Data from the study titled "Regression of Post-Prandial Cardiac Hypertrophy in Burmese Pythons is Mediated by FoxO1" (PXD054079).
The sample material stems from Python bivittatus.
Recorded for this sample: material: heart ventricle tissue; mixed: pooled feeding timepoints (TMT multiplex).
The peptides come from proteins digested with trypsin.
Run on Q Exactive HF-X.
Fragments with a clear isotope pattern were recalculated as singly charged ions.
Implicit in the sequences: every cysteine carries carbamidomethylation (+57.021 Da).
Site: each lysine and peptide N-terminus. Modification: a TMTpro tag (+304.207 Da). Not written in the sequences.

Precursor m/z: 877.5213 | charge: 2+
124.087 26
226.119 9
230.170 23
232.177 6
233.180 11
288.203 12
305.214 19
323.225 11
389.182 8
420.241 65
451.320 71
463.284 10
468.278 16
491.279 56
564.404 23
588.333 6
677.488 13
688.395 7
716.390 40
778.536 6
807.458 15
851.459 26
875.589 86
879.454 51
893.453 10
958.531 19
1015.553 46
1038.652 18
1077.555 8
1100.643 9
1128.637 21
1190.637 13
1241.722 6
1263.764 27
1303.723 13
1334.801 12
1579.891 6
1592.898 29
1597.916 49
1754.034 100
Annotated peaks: 451.320 (y1), 564.404 (y2), 677.488 (y3), 778.536 (y4), 875.589 (y5), 1038.652 (y6), 1263.764 (y8), 1334.801 (y9), 420.241 (b1), 491.279 (b2), 588.333 (b3), 716.390 (b4), 879.454 (b5), 1077.555 (b7), 1190.637 (b8), 1303.723 (b9), 463.284 (a2), 688.395 (a4), 851.459 (a5), 1754.034 (precursor), 226.119 (int PQ), 389.182 (int PQY), 305.214 (whole tag)
Possible identities: {"DAPQYPTLIK": 0.99}
PTMs: only the fixed ones; Elemental formula: C69[13C]14H134N14[15N]4O22; Calculated mass: 1753.0271 Da; Precursor mass error: +0.5 ppm; Explained intensity: 69%; Cleavages seen: 9 of 9; Protein match: Insulin-degrading enzyme (IDE, A0A9F5J2X2); Organism: Python bivittatus; Observed mass: 1753.028 Da